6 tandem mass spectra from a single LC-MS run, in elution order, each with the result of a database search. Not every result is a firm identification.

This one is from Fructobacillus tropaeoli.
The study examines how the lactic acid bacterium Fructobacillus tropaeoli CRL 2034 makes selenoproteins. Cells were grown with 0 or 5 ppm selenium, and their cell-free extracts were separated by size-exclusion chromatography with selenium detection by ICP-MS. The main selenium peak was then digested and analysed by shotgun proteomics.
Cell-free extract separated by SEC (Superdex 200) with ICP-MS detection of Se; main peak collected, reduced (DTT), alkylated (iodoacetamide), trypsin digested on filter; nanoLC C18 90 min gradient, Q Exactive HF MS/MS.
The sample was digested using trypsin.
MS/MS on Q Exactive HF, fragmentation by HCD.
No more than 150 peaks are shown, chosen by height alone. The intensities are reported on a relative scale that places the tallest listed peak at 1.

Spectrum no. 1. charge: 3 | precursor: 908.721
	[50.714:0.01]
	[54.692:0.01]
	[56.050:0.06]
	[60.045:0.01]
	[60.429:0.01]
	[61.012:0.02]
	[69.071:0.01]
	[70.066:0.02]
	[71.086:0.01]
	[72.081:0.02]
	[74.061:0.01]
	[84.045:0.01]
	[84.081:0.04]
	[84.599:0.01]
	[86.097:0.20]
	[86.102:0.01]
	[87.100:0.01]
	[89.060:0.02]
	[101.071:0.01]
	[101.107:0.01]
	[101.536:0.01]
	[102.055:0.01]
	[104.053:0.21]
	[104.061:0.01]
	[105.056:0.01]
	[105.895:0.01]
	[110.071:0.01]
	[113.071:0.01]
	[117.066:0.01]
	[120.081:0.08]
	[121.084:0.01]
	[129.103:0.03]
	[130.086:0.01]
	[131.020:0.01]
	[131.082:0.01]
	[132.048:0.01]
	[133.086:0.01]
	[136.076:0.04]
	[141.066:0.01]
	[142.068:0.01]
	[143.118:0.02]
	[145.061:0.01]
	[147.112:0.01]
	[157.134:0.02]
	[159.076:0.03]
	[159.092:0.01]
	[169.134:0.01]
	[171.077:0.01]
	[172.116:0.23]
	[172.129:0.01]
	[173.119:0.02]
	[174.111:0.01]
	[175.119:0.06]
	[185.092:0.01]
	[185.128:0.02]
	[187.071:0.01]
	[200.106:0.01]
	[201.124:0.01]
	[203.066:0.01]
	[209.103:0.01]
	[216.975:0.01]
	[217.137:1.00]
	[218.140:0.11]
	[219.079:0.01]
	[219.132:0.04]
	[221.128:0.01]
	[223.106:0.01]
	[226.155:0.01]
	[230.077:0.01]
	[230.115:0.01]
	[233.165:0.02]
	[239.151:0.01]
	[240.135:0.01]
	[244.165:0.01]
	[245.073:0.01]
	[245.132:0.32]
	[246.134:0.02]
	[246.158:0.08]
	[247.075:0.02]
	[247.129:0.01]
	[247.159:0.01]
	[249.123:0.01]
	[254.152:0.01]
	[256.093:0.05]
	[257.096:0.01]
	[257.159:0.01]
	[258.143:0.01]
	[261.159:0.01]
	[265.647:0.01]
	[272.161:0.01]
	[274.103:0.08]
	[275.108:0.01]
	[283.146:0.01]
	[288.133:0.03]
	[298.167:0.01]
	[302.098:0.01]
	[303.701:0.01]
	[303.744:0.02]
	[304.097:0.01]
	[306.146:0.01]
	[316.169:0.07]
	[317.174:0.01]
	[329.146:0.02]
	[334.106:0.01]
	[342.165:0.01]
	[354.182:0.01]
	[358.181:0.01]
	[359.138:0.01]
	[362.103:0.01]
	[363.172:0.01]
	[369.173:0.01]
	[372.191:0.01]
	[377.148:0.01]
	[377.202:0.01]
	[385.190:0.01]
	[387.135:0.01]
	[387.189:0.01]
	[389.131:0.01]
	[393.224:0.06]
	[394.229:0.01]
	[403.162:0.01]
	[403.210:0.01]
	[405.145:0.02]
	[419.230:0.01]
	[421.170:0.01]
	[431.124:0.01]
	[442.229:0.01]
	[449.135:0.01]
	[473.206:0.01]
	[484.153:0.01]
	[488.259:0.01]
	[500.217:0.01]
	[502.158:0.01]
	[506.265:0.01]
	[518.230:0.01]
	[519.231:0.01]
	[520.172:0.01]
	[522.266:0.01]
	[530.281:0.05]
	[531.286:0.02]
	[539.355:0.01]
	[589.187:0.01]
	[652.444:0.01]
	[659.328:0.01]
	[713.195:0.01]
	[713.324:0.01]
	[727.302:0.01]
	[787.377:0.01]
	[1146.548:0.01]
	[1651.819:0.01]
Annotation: y1 +R 175.119, y2 +A 246.158, y3 +F 393.224, y4 +H 530.281, y4^2+ 265.647, y5 +E 659.328, y6 +Q 787.377, y12^2+ 727.302, b2 +MI 245.132, b3 +A 316.169, b5 +SD 518.230, b4-H2O 385.190, b5-H2O 500.217, a2 217.137, int SG-CO 117.066, int AS-CO 131.082, int AS-H2O 141.066, int SG 145.061, int IA-CO 157.134, int AS 159.076, int IA 185.128, int GE 187.071, int LS 201.124, int SD 203.066, int DM-CO 219.079, int TF-CO 221.128, int FL-CO 233.165, int LSG-H2O 240.135, int DM 247.075, int TF 249.123, int IAS-H2O 254.152, int ASD-H2O 256.093, int LSG 258.143, int FL 261.159, int IAS 272.161, int ASD 274.103, int GTF-H2O 288.133, int GED 302.098, int MDG 304.097, int GTF 306.146, int SDM 334.106, int DMD 362.103, int IASD 387.189, int SGED 389.131, int ASDM 405.145, int GTFL 419.230, int DGTF 421.170, int SDMD 449.135, Imm-S 60.045, Imm-T 74.061, Imm-E-H2O 84.045, Imm-L/I 86.097, Imm-Q 101.071, Imm-E 102.055, Imm-M 104.053, Imm-H 110.071, Imm-F 120.081, Imm-Y 136.076, Imm-L/I isotope 87.100, Imm-M isotope 105.056, Imm-F isotope 121.084, a2 isotope 218.140, b2 isotope 246.134, y2 isotope 247.159, int ASD-H2O isotope 257.096, int ASD isotope 275.108, b3 isotope 317.174, y3 isotope 394.229, b5 isotope 519.231, y4 isotope 531.286
Peptide matches:
#1 MIASDMDGTFLSGEDSYDQEHFAR as its M+2 isotope (good)
Modifications: none; Neutral mass: 2723.141 Da (M+2 peak)

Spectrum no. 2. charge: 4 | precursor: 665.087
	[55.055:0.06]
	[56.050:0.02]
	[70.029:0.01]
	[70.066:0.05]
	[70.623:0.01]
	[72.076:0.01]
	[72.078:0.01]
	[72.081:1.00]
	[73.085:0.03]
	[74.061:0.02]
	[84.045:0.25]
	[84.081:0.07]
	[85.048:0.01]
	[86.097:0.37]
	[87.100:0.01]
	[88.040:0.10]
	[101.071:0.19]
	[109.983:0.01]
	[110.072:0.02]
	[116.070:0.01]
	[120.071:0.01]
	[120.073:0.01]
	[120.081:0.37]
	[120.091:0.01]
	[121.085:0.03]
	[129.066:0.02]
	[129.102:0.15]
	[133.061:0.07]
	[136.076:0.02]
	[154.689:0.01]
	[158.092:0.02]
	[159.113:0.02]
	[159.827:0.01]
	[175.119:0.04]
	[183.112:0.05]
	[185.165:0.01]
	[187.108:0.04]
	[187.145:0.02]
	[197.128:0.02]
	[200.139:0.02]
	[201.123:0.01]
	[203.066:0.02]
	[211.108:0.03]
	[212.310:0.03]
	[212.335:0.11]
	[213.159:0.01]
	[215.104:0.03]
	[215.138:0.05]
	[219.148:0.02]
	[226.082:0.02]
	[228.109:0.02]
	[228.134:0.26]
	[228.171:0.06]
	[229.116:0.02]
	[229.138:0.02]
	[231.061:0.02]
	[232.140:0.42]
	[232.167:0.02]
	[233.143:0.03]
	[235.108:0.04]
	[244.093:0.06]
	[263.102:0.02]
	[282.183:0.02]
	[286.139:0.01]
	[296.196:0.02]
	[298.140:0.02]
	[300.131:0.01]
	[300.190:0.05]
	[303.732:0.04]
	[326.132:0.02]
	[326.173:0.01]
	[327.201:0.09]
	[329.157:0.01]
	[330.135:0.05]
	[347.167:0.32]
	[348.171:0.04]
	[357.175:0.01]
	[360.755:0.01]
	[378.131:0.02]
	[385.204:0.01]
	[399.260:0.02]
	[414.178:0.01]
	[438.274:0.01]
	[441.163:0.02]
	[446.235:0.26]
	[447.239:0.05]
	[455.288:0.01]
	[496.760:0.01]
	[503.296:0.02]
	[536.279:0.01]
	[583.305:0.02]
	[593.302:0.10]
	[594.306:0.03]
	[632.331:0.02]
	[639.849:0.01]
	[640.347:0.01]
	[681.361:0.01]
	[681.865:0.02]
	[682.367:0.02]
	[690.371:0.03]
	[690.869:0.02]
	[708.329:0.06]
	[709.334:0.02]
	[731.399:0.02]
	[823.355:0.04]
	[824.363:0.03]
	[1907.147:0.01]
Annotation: y1 +R 175.119, y2 +G 232.140, y3 +N[Deamidated] 347.167, y4 +V 446.235, y5 +F 593.302, y6 +D 708.329, y7 +D 823.355, b2 +LN 228.134, b3 +V 327.201, b10^2+ 583.305, b11^2+ +L 639.849, b12^2+ +T 690.371, y1-NH3 158.092, y3-H2O 329.157, b2-NH3 211.108, b4-NH3 438.274, b4-H2O^2+ 219.148, b12-H2O^2+ 681.361, a2 200.139, int VD-CO 187.108, int LT-CO 187.145, int LT-H2O 197.128, int LD-CO 201.123, int DD-CO 203.066, int VD 215.104, int LT 215.138, int VK 228.171, int LD 229.116, int DD 231.061, int DF-CO 235.108, int DQ 244.093, int DF 263.102, int LDQ 357.175, int DDF 378.131, Imm-P 70.066, Imm-V 72.081, Imm-T 74.061, Imm-E-H2O 84.045, Imm-K-NH3 84.081, Imm-L/I 86.097, Imm-D 88.040, Imm-Q 101.071, Imm-H 110.072, Imm-F 120.081, Imm-V isotope 73.085, Imm-E-H2O isotope 85.048, Imm-L/I isotope 87.100, Imm-F isotope 121.085, b2 isotope 229.138, y2 isotope 233.143, y3 isotope 348.171, y4 isotope 447.239, y5 isotope 594.306, b11^2+ isotope 640.347, b12^2+ isotope 690.869, y6 isotope 709.334, y7 isotope 824.363
Peptide matches:
#1 LNVKPLM[Oxidation]SHELTLDQVDDFVN[Deamidated]GR (firm)
Modifications: oxidation on M7 and deamidation on N21; Neutral mass: 2656.319 Da

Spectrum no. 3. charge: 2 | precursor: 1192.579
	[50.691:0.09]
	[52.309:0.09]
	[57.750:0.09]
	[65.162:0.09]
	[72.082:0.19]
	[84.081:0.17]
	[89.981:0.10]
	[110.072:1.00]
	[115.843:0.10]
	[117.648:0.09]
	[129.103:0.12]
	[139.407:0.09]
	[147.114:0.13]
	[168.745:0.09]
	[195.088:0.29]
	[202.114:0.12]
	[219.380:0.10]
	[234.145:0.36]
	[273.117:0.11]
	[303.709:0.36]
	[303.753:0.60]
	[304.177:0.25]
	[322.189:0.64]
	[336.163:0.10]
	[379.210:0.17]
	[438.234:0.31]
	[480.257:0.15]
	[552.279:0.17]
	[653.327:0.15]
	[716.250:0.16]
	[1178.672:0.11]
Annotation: y1 +K 147.114, y2 +S 234.145, y4 +GF 438.234, y5 +N 552.279, y6 +T 653.327, b3 +ALH 322.189, b4 +G 379.210, b5 +T 480.257, y1-H2O 129.103, b3-H2O 304.177, int HG 195.088, Imm-V 72.082, Imm-K-NH3 84.081, Imm-H 110.072
Peptide matches:
#1 ALHGTTTANFSNMVEGVTNGFSK as its M+1 isotope (good)
Modifications: none; Neutral mass: 2383.143 Da (M+1 peak)

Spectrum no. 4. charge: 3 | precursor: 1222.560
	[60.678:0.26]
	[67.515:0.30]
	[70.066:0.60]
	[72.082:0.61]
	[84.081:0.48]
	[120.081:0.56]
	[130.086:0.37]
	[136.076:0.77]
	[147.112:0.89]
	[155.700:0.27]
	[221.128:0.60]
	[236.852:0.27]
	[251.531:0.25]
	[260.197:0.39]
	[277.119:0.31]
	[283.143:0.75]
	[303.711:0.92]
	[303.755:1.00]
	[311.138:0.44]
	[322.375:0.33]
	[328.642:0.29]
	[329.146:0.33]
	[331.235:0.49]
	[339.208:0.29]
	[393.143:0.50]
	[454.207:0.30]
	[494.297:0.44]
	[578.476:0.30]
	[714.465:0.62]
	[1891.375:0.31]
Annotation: y1 +K 147.112, y2 +I 260.197, y3 +A 331.235, y4 +Y 494.297, b2 +YF 311.138, y1-NH3 130.086, a2 283.143, int FE 277.119, int NDV 329.146, int YND 393.143, Imm-P 70.066, Imm-V 72.082, Imm-K-NH3 84.081, Imm-F 120.081, Imm-Y 136.076
Peptide matches:
#1 YFNDTDTMYNDVVNGNSAATFEDM[Oxidation]PVIQYAIK as its M+3 isotope (speculative)
#2 YFNDTDTM[Oxidation]YNDVVNGNSAATFEDMPVIQYAIK as its M+3 isotope (speculative)
Localization is not certain.
Neutral mass: 3664.658 Da (M+3 peak)

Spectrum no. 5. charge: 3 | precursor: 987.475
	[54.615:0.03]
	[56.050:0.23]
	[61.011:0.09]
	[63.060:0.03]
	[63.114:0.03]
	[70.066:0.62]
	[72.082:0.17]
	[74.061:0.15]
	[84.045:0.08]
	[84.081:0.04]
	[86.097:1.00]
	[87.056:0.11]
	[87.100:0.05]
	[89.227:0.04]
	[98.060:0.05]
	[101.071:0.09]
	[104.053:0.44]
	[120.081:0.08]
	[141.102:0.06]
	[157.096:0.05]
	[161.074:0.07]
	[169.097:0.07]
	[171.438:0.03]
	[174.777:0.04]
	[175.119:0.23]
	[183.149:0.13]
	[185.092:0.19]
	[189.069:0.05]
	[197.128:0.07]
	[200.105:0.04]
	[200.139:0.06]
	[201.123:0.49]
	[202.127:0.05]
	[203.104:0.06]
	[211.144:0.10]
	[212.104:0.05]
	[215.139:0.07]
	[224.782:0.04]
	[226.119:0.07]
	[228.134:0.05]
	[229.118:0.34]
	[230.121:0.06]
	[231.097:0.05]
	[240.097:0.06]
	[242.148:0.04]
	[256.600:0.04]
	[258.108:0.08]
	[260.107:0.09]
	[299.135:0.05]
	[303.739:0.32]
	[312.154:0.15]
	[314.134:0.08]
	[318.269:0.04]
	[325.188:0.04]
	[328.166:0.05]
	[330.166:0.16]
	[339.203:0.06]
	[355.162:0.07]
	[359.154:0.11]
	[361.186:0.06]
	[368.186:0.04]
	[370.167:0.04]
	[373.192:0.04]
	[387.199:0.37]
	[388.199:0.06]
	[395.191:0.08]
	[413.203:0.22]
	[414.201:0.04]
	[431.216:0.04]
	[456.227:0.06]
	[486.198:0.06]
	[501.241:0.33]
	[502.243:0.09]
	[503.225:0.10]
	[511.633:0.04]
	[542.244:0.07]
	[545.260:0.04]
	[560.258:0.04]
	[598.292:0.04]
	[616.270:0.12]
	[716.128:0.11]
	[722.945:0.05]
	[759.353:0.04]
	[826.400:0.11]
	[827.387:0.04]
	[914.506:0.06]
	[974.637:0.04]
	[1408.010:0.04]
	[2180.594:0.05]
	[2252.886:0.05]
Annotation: y1 +R 175.119, y3 +PD 387.199, y4 +N 501.241, y5 +D 616.270, y7 +PI 826.400, b2 +DL 229.118, b3 +T 330.166, b4 +T 431.216, b5 +E 560.258, b7 +QA 759.353, b3-H2O 312.154, b4-H2O 413.203, b5-H2O 542.244, a2 201.123, int PS-CO 157.096, int GM-CO 161.074, int PI-CO 183.149, int PS 185.092, int GM 189.069, int LT-H2O 197.128, int QA 200.105, int TT 203.104, int PI 211.144, int NP 212.104, int LT 215.139, int TE 231.097, int EQ-H2O 240.097, int LAG 242.148, int EQ 258.108, int AGM 260.107, int NPS 299.135, int NPI 325.188, int TEQ 359.154, int LAGM 373.192, int PSGFN 503.225, Imm-P 70.066, Imm-T 74.061, Imm-E-H2O 84.045, Imm-L/I 86.097, Imm-N 87.056, Imm-Q 101.071, Imm-M 104.053, Imm-F 120.081, Imm-L/I isotope 87.100, a2 isotope 202.127, b2 isotope 230.121, y3 isotope 388.199, y4 isotope 502.243
Peptide matches:
#1 DLTTEQAATLAGMLTNPSGFNPIDNPDR as its M+1 isotope (fair)
#2 DLTTEQAATLAGMLTNPSGFN[Deamidated]PIDNPDR (speculative)
The extra dalton could be deamidation or an isotope peak.
Neutral mass: 2959.403 Da (M+1 peak)

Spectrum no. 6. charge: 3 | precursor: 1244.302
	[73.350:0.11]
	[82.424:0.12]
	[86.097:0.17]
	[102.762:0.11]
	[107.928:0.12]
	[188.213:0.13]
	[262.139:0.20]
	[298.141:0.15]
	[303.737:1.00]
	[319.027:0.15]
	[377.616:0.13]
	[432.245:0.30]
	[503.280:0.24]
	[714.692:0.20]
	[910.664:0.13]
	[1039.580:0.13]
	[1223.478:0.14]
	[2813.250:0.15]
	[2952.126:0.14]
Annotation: y2 +DK 262.139, y4 +GL 432.245, y5 +A 503.280, int PAE 298.141, Imm-L/I 86.097
Peptide matches:
#1 GLNPAELQDQVNQM[Oxidation]TSQFTAEQLAAGLLAAVAGLDK as its M+2 isotope (tentative)
Neutral mass: 3729.884 Da (M+2 peak)